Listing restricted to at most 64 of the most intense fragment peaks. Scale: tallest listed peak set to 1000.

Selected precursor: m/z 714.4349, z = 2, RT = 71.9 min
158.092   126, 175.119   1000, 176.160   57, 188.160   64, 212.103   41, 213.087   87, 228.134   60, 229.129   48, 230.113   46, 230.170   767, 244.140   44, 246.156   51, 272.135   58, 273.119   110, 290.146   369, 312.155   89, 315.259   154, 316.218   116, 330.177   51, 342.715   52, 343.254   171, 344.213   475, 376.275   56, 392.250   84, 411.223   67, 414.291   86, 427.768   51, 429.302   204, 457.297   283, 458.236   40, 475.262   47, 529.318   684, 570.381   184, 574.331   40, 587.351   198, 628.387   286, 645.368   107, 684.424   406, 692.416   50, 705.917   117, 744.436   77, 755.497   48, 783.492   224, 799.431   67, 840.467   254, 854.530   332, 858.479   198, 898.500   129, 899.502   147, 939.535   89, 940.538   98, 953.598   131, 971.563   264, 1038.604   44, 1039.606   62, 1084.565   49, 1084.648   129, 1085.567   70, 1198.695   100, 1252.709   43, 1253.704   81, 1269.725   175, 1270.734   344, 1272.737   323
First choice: [+229.1629]-NILNVAVQTAR
ID confidence: 90%
Modified residues: a TMT 6/10/11-plex tag on the N-terminus; Molecular formula: C59[13C]4H111N18[15N]O18; Precursor error: +6.5 ppm; Matched intensity: 56%; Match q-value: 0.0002
Ion assignments:
- y1-NH3, 158.092
- y1, 175.119
- int QT-H2O, 212.103
- int LN, 228.134
- y2-NH3, 229.129
- int QT, 230.113
- cleaved tag, 230.170
- y2, 246.156
- a1, 316.218
- y3-NH3, 330.177
- b1, 344.213
- a2, 429.302
- b2, 457.297
- y4-NH3, 458.236
- y4, 475.262
- b3, 570.381
- y5, 574.331
- y6, 645.368
- b4, 684.424
- precursor-NH3 2+, 705.917
- y7, 744.436
- a5, 755.497
- b5, 783.492
- y8-H2O, 840.467
- b6, 854.530
- y8, 858.479
- b7, 953.598
- y9, 971.563
- y10, 1084.648
Looks chimeric with: [+229.1629]-IADVPDVVVDR/2 at m/z 713.91, with y2 290.146, b2 414.291, b3 529.318, y5 587.351, b4 628.387, y7 799.431, y8 898.500, b7 939.535, b8 1038.604, y10 1084.565

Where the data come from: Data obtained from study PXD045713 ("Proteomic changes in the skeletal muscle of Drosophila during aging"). In terms of species, the sample is from Drosophila melanogaster. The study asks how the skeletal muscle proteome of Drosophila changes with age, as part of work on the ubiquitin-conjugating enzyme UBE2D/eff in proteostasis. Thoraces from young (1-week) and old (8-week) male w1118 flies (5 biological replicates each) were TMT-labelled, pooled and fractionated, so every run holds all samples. Experimental condition: run type: fraction series; strain: w1118; material: thorax (skeletal muscle), male; mixed conditions: age 1 week and 8 weeks; fraction: 8. Peptides were generated by digestion with trypsin. Note that the data were acquired on Orbitrap Fusion with HCD fragmentation.